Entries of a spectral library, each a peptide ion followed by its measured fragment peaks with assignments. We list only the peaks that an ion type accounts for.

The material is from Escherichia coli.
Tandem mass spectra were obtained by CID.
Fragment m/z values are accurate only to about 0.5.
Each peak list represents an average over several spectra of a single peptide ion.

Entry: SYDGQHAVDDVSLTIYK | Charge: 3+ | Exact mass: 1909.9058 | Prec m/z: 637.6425
# M/Z;Abundance (%);label
831.10;100;y15++
724.40;33;y6
773.70;17;y14++
725.50;12;y6 iso1
544.80;9;b10++
822.20;9;y15-H2O++
594.40;8;b11++
823.50;7;y7
223.10;7;a2
524.30;6;y4
1053.60;5;y9
1088.40;4;b10
938.60;4;y8
1054.60;3;y9 iso1
824.50;3;y7 iso1
858.50;3;b8
681.10;3;y12++
251.10;3;b2
1089.40;2;b10 iso1
366.20;2;b3
487.30;2;b9++
939.60;2;y8 iso1
859.40;2;b8 iso1
525.40;2;y4 iso1
//
Chance of being right: 0.99

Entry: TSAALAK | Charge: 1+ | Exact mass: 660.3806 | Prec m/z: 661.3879
# M/Z;Abundance (%);label
497.30;100;b6-H2O
643.40;72;p-H2O
426.20;57;b5-H2O
331.20;43;y3 or b4
444.10;36;b5
515.20;35;b6
402.20;27;y4
473.30;18;y5
498.40;15;b6-H2O iso1
427.30;7;b5-H2O iso1
//
Chance of being right: 0.99

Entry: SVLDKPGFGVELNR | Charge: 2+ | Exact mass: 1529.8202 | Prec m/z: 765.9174
# M/Z;Abundance (%);label
988.40;100;y9
989.50;49;y9 iso1
559.00;36;y10++
672.90;16;y12++
687.30;8;y6
415.20;4;b4
1231.70;4;y11
1116.60;4;y10
891.40;4;y8
616.50;4;y11++
494.90;4;y9++
531.30;4;y4
834.50;4;y7
892.60;3;y8 iso1
402.30;3;y3
1129.80;2;b11
971.50;2;y9-NH3
1117.60;2;y10 iso1
972.50;2;y9-NH3 iso1
835.50;1;y7 iso1
1232.70;1;y11 iso1
//
Chance of being right: 0.99